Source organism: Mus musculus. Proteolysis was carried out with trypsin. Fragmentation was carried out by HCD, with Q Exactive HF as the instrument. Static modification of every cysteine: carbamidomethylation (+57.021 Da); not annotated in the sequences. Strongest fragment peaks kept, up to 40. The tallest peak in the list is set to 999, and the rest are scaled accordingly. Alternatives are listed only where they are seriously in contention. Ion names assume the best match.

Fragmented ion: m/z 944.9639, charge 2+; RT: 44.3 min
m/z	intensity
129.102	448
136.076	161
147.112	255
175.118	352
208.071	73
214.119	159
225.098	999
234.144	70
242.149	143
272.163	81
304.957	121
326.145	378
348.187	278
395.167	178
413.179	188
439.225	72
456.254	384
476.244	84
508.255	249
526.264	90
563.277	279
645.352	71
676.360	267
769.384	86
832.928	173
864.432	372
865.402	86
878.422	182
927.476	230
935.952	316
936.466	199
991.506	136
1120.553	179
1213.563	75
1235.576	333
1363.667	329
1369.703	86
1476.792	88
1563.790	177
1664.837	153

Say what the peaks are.
- b2+, 225.098
- y1-H2O+, 129.102
- b3+, 326.145
- y12+, 1235.576
- y13+, 1363.667
- p-H2O++, 935.952
- y6+, 563.277
- y4+, 348.187
- y7+, 676.360
- y1+, 147.112
- b5-H2O+, 508.255
- p-NH3++, 936.466
- b4+, 413.179
- y9+, 878.422
- y11+, 1120.553
- b4-H2O+, 395.167
- y15+, 1563.790
- y16++, 832.928
- y16+, 1664.837
- y10+, 991.506
- b5+, 526.264
- b7+, 769.384
- y5+, 476.244
- b11+, 1213.563
- y2+, 234.144

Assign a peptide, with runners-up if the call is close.
SHTSLKDELSDISQGGSK (very high)

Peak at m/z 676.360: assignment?
Peak m/z 676.360 -> y7+: the last 7 residues (ISQGGSK), charge 1+.

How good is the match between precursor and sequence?
The error is -2.2 ppm, given a calculated m/z of 944.9660.

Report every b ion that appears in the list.
b2, b3, b4, b5, b7 and b11.